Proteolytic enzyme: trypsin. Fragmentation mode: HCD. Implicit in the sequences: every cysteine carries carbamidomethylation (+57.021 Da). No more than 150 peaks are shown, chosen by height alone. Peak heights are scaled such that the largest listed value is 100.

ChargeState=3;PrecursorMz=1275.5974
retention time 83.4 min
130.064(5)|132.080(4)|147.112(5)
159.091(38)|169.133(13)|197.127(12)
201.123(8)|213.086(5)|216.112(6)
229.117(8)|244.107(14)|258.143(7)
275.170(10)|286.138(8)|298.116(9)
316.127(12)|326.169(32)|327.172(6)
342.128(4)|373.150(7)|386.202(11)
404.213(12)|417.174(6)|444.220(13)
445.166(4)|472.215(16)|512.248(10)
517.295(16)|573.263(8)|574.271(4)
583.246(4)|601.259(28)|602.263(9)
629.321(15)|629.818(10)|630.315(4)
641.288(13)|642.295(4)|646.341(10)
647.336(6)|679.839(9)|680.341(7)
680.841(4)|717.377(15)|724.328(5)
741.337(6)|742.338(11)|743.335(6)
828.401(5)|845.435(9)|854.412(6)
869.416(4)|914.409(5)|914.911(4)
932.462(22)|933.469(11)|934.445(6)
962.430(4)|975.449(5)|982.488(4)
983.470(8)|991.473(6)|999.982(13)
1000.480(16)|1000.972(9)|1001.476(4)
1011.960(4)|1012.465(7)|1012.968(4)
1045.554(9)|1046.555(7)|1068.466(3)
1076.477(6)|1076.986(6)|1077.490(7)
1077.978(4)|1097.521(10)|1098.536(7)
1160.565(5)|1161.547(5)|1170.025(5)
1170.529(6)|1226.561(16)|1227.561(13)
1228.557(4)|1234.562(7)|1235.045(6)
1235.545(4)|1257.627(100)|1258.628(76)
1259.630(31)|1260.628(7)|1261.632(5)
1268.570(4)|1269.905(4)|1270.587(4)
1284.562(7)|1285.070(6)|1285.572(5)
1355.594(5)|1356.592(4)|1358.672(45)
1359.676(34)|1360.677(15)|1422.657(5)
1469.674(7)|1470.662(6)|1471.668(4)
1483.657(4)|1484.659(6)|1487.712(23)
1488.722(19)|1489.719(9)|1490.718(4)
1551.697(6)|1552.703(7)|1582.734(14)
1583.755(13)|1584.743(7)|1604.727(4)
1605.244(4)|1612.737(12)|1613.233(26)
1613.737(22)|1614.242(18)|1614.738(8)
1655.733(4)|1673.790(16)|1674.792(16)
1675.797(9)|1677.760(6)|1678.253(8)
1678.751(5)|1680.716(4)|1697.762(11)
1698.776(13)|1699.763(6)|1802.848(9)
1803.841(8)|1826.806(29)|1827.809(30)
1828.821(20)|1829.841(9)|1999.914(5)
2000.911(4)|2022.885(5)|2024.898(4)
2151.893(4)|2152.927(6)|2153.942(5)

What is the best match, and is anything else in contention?
DLGWEPAVERDTNVDEPVEWETPDLSQAEIEQK
Posterior probability: 99%

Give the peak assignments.
147.112 = y1; 159.091 = Imm-W; 169.133 = PV-CO internal; 197.127 = PV internal; 201.123 = a2; 213.086 = PD internal; 216.112 = GW-CO internal; 229.117 = b2; 244.107 = GW internal; 258.143 = a3; 275.170 = y2; 286.138 = b3; 298.116 = WE-H2O internal; 316.127 = WE internal; 326.169 = EPV internal; 327.172 = EPV internal 13C; 342.128 = DEP internal; 373.150 = GWE internal; 386.202 = y3-H2O; 404.213 = y3; 417.174 = WET internal; 444.220 = a4; 445.166 = EWE internal; 472.215 = b4; 512.248 = PVEW internal; 517.295 = y4; 573.263 = a5; 574.271 = a5 13C; 583.246 = b5-H2O; 601.259 = b5; 602.263 = b5 13C; 629.321 = y11(2+); 629.818 = y11(2+) 13C; 630.315 = y11(2+) 13C2; 641.288 = PVEWE internal; 642.295 = PVEWE internal 13C; 646.341 = y5; 679.839 = y12(2+); 680.341 = y12(2+) 13C; 680.841 = y12(2+) 13C2; 717.377 = y6; 742.338 = b13(2+); 828.401 = y7-NH3; 845.435 = y7; 932.462 = y8; 933.469 = y8 13C; 962.430 = b17(2+); 991.473 = y17-NH3(2+); 999.982 = y17(2+); 1000.480 = y17(2+) 13C; 1011.960 = b18(2+); 1012.465 = b18(2+) 13C; 1012.968 = b18(2+) 13C2; 1045.554 = y9; 1046.555 = y9 13C; 1076.477 = b19(2+); 1076.986 = b19(2+) 13C; 1077.490 = b19(2+) 13C2; 1160.565 = y10; 1257.627 = y11; 1258.628 = y11 13C; 1259.630 = y11 13C2; 1260.628 = y11 13C3; 1268.570 = b11; 1269.905 = precursor-NH3(3+); 1270.587 = y22-NH3(2+); 1284.562 = b22(2+); 1285.070 = b22(2+) 13C; 1285.572 = b22(2+) 13C2; 1358.672 = y12; 1359.676 = y12 13C; 1360.677 = y12 13C2; 1469.674 = y13-H2O; 1483.657 = b13; 1484.659 = b13 13C; 1487.712 = y13; 1488.722 = y13 13C; 1489.719 = y13 13C2; 1490.718 = y13 13C3; 1582.734 = b14; 1612.737 = y28(2+); 1613.233 = y28(2+) 13C; 1613.737 = y28(2+) 13C2; 1614.242 = y28(2+) 13C3; 1673.790 = y14; 1674.792 = y14 13C; 1675.797 = y14 13C2; 1680.716 = b15-NH3; 1697.762 = b15; 1698.776 = b15 13C; 1802.848 = y15; 1803.841 = y15 13C; 1826.806 = b16; 1827.809 = b16 13C; 1828.821 = b16 13C2